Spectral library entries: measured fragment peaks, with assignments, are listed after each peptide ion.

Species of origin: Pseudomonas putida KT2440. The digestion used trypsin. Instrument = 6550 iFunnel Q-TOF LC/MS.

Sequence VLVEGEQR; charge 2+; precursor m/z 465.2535
70.063,"91";
72.080,"851" [Imm-V];
86.095,"542" [Imm-L/I];
87.075,"103";
130.085,"47";
147.112,"86";
157.148,"114";
172.072,"52";
175.107,"97";
185.164,"670" [a2];
186.173,"53";
188.101,"175";
204.096,"104";
213.159,"999" [b2];
215.151,"101";
216.098,"220";
223.090,"66";
224.089,"45";
229.118,"87" [internal VE];
235.144,"80";
243.134,"81";
262.163,"121";
276.161,"51";
303.181,"120" [y2];
312.226,"130" [b3];
333.202,"57";
334.185,"104";
344.168,"78";
344.665,"50";
359.178,"243" [y6++];
373.217,"62";
392.699,"51";
401.213,"54";
409.738,"44";
416.227,"100";
427.215,"48";
435.232,"55";
441.272,"50" [b4];
447.264,"44";
455.146,"47";
455.758,"93";
456.243,"49" [precursor-H2O++];
456.741,"160" [precursor-NH3++];
457.745,"194";
467.265,"292";
467.748,"130";
468.248,"380";
468.761,"456";
469.225,"251";
475.290,"64";
488.241,"44";
489.241,"365" [y4];
531.310,"77";
535.261,"47";
604.336,"130";
617.298,"62";
618.286,"503" [y5];
651.821,"45";
704.396,"45";
717.368,"976";
748.369,"51";
787.399,"62";
819.464,"49";
831.446,"98"
Confidence: probable, 90%

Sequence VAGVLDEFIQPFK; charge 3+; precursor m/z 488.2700
72.081,"353" [Imm-V];
86.097,"999" [Imm-L/I];
88.039,"82" [Imm-D];
99.044,"88";
101.072,"181";
102.054,"102" [Imm-E];
110.073,"77";
120.082,"430" [Imm-F];
127.086,"93";
129.084,"135";
130.048,"79";
131.120,"98";
173.125,"76";
184.113,"68";
185.111,"109";
213.161,"158";
218.132,"114";
227.168,"106";
228.132,"104" [b3];
233.647,"106";
245.074,"83";
262.132,"219";
263.126,"124";
299.205,"130" [a4];
302.100,"70";
317.147,"131";
327.198,"88" [b4];
342.695,"66";
343.110,"89";
358.195,"85";
364.156,"81";
375.202,"376";
383.146,"102";
385.752,"109";
389.216,"81" [internal FIQ];
391.235,"243" [y3];
403.174,"67";
412.289,"65";
415.197,"80";
442.225,"76";
448.016,"65";
471.912,"70";
490.233,"196";
491.773,"122";
498.645,"123";
502.269,"346" [y4-NH3];
504.264,"82";
519.286,"279" [y4];
520.297,"142";
579.951,"78";
587.254,"132";
590.291,"72";
631.392,"72";
632.377,"210" [y5];
656.346,"120";
664.323,"116";
676.340,"90";
684.354,"74" [b7];
708.364,"64";
779.455,"154" [y6];
780.439,"98";
809.456,"65";
831.420,"94" [b8];
929.453,"67"
Confidence: probable, 90%

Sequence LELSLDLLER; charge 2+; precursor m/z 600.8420
70.064,"112";
72.081,"419";
74.060,"194";
86.097,"767" [Imm-L/I];
87.055,"89";
102.056,"89" [Imm-E];
110.052,"84";
130.066,"93";
132.103,"98";
136.076,"632";
137.093,"90";
175.117,"95" [y1];
186.153,"164";
215.140,"733" [a2];
243.134,"999" [b2];
244.141,"140";
246.145,"157";
272.161,"85";
274.115,"106";
280.163,"78";
300.154,"69";
304.160,"144" [y2];
339.207,"74";
345.154,"180";
356.214,"154" [b3];
401.215,"100";
417.245,"145" [y3];
419.698,"78";
425.246,"79" [b4-H2O];
458.243,"115";
480.291,"77";
528.736,"138";
544.302,"72" [y9++];
569.899,"88";
570.182,"73";
573.361,"85";
582.266,"99";
584.810,"78";
602.849,"69";
603.783,"257";
604.319,"253";
604.668,"71";
604.967,"93";
645.363,"342" [y5];
661.328,"160";
688.369,"76";
697.290,"72";
720.795,"70";
728.364,"88";
729.414,"75";
744.428,"135";
753.898,"93";
758.437,"144" [y6];
781.008,"96";
807.463,"184";
816.382,"137";
835.414,"146";
845.472,"484" [y7];
857.514,"107";
929.563,"111";
958.558,"486" [y8];
972.494,"70";
981.470,"82";
1088.599,"109"
Confidence: confident, 99%

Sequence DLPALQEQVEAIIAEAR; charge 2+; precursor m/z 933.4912
86.096,"158" [Imm-L/I];
112.048,"128";
169.095,"120" [internal PA];
201.123,"244" [a2];
221.091,"97";
229.116,"114" [b2];
243.127,"97";
245.185,"102";
248.075,"105";
325.184,"87";
326.170,"134" [b3];
326.688,"112";
328.222,"91";
397.206,"375" [b4];
402.248,"131";
410.236,"210" [internal PALQ];
446.235,"251" [y4];
454.743,"91";
479.258,"91";
492.274,"88" [b5-H2O];
510.293,"267" [b5];
559.322,"298" [y5];
598.292,"109";
609.297,"88";
638.353,"217" [b6];
655.374,"100" [y6-NH3];
681.829,"101";
743.438,"133" [y7];
744.796,"112";
755.868,"132";
768.387,"101";
808.745,"109";
815.368,"93";
819.452,"999" [y15++];
872.482,"150" [y8];
896.450,"103";
910.973,"107";
911.435,"122";
912.404,"109";
917.900,"232";
928.453,"140";
935.447,"197";
935.878,"222";
936.090,"105";
936.427,"88";
936.675,"249";
937.005,"139";
971.546,"191" [y9];
994.527,"167" [b9];
995.513,"147";
1030.141,"140";
1076.178,"93";
1084.532,"113";
1099.594,"100" [y10];
1147.856,"109";
1149.177,"111";
1157.863,"96";
1166.541,"140";
1182.939,"112";
1228.653,"99" [y11];
1229.655,"156";
1356.696,"164" [y12];
1357.731,"95";
1358.712,"120"
Confidence: confident, 99%